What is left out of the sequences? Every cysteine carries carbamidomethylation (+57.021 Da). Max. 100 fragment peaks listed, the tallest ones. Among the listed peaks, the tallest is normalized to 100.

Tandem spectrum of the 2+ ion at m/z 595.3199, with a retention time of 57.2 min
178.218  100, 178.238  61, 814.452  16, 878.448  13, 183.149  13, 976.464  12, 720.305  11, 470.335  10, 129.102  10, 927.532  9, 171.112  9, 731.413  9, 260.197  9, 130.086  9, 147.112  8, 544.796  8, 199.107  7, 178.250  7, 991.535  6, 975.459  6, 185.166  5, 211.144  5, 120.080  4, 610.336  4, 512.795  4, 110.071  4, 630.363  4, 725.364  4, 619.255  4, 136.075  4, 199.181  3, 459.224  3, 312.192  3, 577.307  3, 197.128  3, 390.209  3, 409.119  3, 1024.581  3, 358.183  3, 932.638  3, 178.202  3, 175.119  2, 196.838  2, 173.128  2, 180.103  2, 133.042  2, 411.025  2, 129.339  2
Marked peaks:
  129.10 y(1)-H2O
  130.09 y(1)-NH3
  133.04 imm C(cam)
  147.11 y(1)
  171.11 a(2)
  199.11 b(2)
  260.20 y(2)
  312.19 b(3)
  409.12 int M[+15.9949]TC
  459.22 b(4)
  470.34 y(4)
  512.80 y(9)-CH4SO(2+)
  544.80 y(9)(2+)
  619.26 int PIM[+15.9949]TC
  630.36 y(5)
  720.31 b(6)
  731.41 y(6)
  814.45 y(7)-CH4SO
  878.45 y(7)
  927.53 y(8)-CH4SO
  991.54 y(8)
  1024.58 y(9)-CH4SO
ID: TPIM[+15.9949]TCPLLK (high)
Modified residues: oxidation on M4
Chemical formula: C52H92N12O15S2
Calculated monoisotopic mass: 1188.6247 Da
Intensity explained: 38%
Bond coverage: 8 of 9
Measured neutral mass: 1188.625 Da
Stretches of unproven order: P7-L8

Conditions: The origin of the sample is Arabidopsis thaliana. Digested with trypsin. Fragmented using HCD.